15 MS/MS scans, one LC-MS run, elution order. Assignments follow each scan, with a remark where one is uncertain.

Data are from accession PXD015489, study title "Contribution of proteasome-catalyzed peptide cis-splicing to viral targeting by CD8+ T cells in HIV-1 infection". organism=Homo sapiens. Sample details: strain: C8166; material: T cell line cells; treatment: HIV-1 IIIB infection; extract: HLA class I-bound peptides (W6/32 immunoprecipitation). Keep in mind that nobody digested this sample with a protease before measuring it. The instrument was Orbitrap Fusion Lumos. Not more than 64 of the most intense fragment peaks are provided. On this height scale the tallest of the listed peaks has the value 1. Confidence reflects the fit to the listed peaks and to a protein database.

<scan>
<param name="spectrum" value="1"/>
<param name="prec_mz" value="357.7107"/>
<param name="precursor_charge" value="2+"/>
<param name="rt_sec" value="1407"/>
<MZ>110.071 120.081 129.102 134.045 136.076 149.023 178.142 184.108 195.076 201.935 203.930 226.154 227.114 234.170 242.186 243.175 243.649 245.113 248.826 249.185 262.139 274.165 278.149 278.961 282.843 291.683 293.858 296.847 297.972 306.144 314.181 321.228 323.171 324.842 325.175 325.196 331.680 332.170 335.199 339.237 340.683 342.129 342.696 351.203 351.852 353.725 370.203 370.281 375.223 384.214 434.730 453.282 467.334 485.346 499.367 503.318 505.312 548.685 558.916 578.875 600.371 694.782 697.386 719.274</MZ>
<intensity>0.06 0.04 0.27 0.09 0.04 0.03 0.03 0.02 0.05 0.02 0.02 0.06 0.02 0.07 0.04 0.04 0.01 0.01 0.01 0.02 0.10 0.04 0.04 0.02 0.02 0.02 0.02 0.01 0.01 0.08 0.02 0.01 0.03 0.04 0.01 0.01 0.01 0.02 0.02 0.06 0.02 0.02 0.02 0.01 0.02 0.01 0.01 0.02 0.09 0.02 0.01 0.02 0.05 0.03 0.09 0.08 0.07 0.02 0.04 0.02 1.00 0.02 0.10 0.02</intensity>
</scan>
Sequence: not identified
Measured neutral mass: 713.407 Da

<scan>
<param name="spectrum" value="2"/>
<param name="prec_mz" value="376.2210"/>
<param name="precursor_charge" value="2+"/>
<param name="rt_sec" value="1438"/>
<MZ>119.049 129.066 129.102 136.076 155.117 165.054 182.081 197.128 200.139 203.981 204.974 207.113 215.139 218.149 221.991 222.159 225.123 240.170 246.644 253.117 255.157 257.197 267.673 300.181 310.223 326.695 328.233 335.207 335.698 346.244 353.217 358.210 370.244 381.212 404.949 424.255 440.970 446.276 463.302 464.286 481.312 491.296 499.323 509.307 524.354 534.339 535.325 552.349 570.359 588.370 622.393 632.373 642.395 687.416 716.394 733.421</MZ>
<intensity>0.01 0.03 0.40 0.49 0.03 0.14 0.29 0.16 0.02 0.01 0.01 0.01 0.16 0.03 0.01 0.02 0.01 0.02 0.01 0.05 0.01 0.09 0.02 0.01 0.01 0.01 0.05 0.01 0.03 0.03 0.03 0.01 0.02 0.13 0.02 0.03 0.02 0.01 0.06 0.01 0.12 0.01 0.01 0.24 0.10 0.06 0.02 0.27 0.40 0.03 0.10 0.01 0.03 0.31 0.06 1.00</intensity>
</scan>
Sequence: no reliable match
Measured neutral mass: 750.427 Da

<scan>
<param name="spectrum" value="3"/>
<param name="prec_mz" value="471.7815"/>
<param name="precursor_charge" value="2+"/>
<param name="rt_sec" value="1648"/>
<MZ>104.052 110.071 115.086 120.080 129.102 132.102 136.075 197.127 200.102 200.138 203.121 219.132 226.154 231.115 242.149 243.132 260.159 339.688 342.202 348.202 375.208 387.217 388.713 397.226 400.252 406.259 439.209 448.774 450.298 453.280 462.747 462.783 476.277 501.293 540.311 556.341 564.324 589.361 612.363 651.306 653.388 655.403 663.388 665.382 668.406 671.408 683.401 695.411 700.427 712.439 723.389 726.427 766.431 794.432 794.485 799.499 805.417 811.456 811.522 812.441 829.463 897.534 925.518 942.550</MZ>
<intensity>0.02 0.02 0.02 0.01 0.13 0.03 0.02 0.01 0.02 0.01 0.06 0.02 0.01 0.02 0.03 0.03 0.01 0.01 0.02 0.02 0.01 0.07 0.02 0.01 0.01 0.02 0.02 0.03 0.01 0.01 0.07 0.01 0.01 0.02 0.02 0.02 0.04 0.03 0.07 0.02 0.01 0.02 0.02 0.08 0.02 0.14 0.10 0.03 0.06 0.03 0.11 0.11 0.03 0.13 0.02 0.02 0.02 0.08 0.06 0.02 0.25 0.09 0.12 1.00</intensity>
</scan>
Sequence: MVRPKAQL - probable, 95%
Molecular formula: C41H75N13O10S; Precursor error: +0.4 ppm; Species: Homo sapiens; Measured neutral mass: 941.548 Da
Marked peaks:
* 104.05 = M immonium
* 132.10 = y1
* 203.12 = a2
* 231.12 = b2
* 242.15 = y2-H2O
* 243.13 = y2-NH3
* 260.16 = y2
* 342.20 = b6(2+)
* 387.22 = b3
* 397.23 = b7-H2O(2+)
* 406.26 = y7(2+)
* 556.34 = y5
* 612.36 = b5
* 655.40 = a6
* 665.38 = b6-H2O
* 683.40 = b6
* 695.41 = y6-NH3
* 712.44 = y6
* 794.43 = b7-NH3
* 794.49 = y7-NH3
* 811.46 = b7
* 942.55 = p

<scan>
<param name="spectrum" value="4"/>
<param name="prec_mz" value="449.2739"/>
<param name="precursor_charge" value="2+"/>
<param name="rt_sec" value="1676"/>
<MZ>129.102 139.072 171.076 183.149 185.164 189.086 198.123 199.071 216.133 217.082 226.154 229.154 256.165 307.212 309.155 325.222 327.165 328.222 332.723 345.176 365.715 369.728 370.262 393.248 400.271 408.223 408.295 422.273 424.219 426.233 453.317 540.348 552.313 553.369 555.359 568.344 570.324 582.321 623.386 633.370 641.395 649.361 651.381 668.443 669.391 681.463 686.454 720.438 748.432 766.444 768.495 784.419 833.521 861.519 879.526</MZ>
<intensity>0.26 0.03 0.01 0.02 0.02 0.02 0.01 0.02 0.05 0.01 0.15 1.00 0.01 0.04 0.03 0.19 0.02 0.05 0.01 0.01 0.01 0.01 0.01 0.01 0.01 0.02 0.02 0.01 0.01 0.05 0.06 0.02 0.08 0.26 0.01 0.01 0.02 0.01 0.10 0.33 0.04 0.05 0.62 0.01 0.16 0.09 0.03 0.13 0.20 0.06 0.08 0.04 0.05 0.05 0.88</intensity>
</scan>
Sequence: ESKPKVPL - probable, 95%
Molecular formula: C41H72N10O12; Precursor error: +0.1 ppm; Species: Homo sapiens; Measured neutral mass: 896.533 Da
Marked peaks:
* 189.09 = a2
* 198.12 = internal SK-H2O
* 199.07 = b2-H2O
* 216.13 = internal SK
* 217.08 = b2
* 226.15 = internal KP
* 229.15 = y2
* 325.22 = internal PKV
* 327.17 = b3-H2O
* 328.22 = y3
* 332.72 = y6-NH3(2+)
* 345.18 = b3
* 422.27 = internal PKVP
* 424.22 = b4-H2O
* 453.32 = internal KPKV
* 552.31 = b5-H2O
* 553.37 = y5
* 570.32 = b5
* 641.40 = a6
* 651.38 = b6-H2O
* 669.39 = b6
* 681.46 = y6
* 748.43 = b7-H2O
* 766.44 = b7
* 768.50 = y7

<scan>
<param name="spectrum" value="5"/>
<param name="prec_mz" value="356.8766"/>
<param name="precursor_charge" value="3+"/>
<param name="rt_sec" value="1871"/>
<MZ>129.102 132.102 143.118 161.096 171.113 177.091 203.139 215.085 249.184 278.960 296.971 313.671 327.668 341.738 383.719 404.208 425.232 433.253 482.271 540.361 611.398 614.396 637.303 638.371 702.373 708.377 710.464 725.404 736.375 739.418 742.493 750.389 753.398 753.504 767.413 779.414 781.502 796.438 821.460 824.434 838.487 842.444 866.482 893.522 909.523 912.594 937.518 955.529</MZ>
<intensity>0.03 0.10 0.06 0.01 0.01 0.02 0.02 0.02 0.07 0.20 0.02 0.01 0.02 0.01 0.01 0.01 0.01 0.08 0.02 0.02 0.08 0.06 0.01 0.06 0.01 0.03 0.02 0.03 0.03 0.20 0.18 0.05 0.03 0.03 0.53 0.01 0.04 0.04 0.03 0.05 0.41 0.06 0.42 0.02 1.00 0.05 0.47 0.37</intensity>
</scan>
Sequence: IPRDNKAAAL - likely, 80%
Measured neutral mass: 1067.608 Da
Marked peaks:
* 132.10 = y1
* 203.14 = y2
* 425.23 = b8-NH3(2+)
* 482.27 = b4
* 702.37 = y7
* 838.49 = a8
* 866.48 = b8
* 909.52 = a9
* 937.52 = b9
* 955.53 = y9

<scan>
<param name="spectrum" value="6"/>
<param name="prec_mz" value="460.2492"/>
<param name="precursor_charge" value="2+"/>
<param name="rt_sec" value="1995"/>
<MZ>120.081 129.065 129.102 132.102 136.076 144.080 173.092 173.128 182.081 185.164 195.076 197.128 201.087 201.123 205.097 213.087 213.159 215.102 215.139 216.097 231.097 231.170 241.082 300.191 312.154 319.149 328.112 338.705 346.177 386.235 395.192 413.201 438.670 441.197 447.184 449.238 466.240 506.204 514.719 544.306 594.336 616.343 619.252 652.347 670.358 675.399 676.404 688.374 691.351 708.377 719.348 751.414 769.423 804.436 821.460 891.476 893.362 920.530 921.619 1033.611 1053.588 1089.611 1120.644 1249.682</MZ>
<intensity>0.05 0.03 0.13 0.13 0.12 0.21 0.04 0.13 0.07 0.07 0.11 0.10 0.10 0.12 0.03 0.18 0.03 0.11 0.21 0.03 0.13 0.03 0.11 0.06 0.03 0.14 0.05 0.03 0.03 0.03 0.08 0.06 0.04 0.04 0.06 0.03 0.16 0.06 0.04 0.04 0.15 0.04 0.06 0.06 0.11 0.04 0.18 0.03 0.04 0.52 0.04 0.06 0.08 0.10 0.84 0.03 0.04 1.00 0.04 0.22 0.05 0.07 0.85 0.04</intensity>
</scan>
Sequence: unknown
Measured neutral mass: 918.484 Da

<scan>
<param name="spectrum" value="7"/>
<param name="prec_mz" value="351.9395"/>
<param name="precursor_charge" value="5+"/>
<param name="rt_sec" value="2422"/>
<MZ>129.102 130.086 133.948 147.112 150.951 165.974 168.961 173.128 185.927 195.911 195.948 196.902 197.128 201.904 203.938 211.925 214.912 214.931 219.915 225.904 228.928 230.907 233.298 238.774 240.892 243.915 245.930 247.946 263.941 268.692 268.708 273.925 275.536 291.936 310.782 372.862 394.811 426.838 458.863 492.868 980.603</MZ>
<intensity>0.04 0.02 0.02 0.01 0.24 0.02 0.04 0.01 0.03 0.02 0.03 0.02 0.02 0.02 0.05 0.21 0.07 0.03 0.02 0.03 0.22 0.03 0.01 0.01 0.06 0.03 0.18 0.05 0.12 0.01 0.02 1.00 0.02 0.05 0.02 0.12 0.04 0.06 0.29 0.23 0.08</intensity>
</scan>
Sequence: unidentified
Measured neutral mass: 1754.661 Da

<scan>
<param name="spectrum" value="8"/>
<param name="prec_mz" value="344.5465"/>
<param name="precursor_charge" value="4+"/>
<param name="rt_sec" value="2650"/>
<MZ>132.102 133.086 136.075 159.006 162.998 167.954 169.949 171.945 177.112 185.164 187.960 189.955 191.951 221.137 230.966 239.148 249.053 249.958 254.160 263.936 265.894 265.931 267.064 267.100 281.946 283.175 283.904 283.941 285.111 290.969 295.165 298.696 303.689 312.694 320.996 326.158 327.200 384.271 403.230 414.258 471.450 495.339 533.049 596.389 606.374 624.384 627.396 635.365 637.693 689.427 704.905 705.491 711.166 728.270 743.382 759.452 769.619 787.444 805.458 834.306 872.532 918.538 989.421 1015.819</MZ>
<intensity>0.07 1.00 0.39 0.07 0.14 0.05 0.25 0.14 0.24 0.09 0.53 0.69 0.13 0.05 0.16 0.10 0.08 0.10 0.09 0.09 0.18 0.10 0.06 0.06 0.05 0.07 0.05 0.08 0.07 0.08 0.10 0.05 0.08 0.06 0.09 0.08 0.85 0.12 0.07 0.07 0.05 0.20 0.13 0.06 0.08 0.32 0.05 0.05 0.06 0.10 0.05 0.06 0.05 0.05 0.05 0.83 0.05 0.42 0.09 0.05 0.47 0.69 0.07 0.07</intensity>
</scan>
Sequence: no peptide assigned
Measured neutral mass: 1374.157 Da

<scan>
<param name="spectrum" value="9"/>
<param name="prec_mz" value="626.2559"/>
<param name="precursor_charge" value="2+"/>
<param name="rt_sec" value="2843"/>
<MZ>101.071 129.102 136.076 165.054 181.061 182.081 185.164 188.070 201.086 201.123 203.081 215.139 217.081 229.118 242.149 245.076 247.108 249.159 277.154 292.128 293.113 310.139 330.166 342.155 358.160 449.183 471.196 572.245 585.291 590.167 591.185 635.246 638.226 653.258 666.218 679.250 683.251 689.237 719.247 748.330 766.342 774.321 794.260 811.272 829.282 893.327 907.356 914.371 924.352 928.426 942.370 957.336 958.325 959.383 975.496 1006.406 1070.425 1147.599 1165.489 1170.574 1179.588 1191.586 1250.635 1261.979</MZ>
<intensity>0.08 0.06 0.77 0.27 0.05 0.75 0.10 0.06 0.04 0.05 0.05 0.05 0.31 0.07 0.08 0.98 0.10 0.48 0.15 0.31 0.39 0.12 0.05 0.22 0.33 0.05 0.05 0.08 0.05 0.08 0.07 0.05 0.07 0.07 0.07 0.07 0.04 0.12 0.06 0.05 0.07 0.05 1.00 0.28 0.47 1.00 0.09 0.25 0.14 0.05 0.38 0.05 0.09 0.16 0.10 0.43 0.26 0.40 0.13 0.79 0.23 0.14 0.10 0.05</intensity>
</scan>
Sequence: no reliable match
Measured neutral mass: 1250.497 Da

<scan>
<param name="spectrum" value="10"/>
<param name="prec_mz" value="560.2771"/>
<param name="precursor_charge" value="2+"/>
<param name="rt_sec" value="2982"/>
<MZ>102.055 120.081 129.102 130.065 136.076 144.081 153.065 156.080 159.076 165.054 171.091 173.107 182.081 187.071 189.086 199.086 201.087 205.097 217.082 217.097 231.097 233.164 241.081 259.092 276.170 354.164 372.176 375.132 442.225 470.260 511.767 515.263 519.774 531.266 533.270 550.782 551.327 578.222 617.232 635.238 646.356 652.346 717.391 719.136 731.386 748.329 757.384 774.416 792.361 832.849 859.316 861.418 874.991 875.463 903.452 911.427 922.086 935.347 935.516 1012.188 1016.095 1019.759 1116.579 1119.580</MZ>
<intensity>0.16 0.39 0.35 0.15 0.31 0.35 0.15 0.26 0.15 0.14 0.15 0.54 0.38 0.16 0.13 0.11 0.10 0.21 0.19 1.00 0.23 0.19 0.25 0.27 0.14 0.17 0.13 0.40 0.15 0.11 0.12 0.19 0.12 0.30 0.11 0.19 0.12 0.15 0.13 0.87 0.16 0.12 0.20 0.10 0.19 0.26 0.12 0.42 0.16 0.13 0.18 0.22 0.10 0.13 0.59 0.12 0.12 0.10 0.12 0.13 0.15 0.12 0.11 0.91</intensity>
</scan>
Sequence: none found
Measured neutral mass: 1118.540 Da

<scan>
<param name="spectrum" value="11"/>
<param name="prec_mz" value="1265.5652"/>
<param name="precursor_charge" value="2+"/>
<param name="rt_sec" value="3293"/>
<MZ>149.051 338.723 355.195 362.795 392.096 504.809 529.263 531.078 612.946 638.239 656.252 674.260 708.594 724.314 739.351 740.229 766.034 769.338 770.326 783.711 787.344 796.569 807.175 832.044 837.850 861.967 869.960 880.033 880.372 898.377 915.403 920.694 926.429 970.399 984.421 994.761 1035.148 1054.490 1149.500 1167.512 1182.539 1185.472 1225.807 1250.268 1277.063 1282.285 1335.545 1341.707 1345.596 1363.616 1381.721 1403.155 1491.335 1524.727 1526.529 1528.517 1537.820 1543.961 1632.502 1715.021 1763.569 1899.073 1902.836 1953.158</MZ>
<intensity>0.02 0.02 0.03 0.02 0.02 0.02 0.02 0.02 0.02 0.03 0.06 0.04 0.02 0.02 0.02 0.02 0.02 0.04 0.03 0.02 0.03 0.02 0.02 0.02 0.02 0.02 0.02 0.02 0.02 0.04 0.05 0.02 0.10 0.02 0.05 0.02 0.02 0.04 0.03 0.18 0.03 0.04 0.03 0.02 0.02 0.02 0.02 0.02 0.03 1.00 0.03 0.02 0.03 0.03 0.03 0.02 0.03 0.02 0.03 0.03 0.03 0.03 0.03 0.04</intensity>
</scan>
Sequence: unassigned
Measured neutral mass: 2529.116 Da

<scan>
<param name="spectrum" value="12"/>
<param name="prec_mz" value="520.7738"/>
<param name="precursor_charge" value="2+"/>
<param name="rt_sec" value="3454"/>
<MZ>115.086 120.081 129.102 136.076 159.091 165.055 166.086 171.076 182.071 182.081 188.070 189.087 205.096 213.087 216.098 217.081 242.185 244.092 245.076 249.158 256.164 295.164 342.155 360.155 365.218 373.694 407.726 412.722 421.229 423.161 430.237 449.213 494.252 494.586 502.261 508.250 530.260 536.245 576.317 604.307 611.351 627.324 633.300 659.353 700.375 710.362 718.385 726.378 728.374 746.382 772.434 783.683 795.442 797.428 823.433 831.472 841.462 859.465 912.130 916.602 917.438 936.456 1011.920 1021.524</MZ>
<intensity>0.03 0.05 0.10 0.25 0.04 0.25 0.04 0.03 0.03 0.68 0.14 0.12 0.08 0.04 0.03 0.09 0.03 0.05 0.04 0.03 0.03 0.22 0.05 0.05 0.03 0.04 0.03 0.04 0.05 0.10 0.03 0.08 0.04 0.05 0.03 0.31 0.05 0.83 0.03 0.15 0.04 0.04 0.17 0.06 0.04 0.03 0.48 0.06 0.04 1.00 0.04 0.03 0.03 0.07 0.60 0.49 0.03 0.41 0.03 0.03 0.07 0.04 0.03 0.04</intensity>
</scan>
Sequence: TAHEPPLLY - likely, 80%
Measured neutral mass: 1039.533 Da
Marked peaks:
* 136.08 = Y immonium
* 182.08 = y1
* 295.16 = y2
* 373.69 = b7(2+)
* 421.23 = b8-H2O(2+)
* 430.24 = b8(2+)
* 508.25 = a5
* 536.25 = b5
* 633.30 = b6
* 718.39 = a7
* 728.37 = b7-H2O
* 746.38 = b7
* 831.47 = a8
* 841.46 = b8-H2O
* 859.47 = b8

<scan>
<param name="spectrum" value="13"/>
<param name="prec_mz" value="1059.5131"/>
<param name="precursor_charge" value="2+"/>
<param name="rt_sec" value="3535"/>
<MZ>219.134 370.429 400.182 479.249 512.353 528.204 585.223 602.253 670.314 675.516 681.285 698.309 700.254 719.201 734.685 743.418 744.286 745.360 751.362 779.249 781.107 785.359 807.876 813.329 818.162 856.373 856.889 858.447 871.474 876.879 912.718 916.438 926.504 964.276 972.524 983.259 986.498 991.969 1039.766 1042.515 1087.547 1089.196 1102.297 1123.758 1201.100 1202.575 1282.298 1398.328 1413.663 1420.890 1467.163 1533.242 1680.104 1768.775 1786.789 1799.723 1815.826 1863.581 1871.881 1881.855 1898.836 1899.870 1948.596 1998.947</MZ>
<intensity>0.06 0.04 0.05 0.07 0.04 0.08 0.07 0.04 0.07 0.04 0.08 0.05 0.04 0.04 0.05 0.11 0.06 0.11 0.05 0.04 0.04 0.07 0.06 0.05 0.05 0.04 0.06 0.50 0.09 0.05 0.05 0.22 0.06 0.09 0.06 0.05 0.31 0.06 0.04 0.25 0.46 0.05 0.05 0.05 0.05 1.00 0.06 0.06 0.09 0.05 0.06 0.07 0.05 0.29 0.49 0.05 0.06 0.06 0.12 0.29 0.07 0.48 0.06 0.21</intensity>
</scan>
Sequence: unknown
Measured neutral mass: 2117.012 Da

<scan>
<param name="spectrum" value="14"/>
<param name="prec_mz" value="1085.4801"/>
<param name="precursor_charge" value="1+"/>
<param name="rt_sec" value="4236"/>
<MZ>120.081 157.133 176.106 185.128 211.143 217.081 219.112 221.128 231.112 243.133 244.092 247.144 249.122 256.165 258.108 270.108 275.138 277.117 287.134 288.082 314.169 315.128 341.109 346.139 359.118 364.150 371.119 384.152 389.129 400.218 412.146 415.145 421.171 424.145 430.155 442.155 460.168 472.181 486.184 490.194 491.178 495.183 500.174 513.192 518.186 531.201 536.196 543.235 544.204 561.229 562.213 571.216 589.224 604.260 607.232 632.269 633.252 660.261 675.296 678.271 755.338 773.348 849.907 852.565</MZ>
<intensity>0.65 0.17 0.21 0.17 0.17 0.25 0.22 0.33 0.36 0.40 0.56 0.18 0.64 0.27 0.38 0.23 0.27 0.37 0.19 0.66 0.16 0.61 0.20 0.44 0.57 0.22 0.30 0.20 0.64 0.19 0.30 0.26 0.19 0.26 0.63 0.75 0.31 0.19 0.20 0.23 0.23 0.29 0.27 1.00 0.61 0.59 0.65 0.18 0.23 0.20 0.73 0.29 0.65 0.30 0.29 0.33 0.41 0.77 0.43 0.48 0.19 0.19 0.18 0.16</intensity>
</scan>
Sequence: FTDGDAALEF - probable, 95%
Molecular formula: C49H68N10O18; Precursor error: +1.4 ppm; Species: Homo sapiens; Measured neutral mass: 1084.473 Da
Marked peaks:
* 120.08 = F immonium
* 221.13 = a2
* 244.09 = internal GDA
* 249.12 = b2
* 256.17 = internal AAL
* 258.11 = internal DAA
* 277.12 = y2-H2O
* 288.08 = internal DGD
* 314.17 = internal ALE
* 315.13 = internal GDAA
* 359.12 = internal DGDA
* 364.15 = b3
* 389.13 = internal TDGD
* 421.17 = b4
* 518.19 = b5-H2O
* 536.20 = b5
* 589.22 = b6-H2O
* 607.23 = b6
* 660.26 = b7-H2O
* 678.27 = b7
* 773.35 = b8-H2O

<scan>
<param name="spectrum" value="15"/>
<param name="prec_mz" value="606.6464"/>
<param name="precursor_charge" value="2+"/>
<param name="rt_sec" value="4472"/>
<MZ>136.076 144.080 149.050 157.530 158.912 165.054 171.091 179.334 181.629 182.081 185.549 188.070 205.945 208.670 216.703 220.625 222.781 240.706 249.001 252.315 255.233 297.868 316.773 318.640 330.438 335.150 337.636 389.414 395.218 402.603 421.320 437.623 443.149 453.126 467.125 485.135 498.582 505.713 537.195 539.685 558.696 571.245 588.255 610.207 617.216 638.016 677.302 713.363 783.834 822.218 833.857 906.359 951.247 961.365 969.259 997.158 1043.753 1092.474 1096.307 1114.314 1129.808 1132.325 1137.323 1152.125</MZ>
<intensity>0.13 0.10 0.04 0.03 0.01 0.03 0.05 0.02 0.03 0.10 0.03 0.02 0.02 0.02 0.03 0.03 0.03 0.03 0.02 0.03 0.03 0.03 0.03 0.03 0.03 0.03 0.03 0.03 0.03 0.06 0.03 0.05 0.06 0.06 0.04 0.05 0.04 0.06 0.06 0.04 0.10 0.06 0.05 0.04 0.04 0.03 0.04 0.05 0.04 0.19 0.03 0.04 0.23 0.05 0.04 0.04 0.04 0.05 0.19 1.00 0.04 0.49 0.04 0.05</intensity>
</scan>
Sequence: none found
Measured neutral mass: 1211.278 Da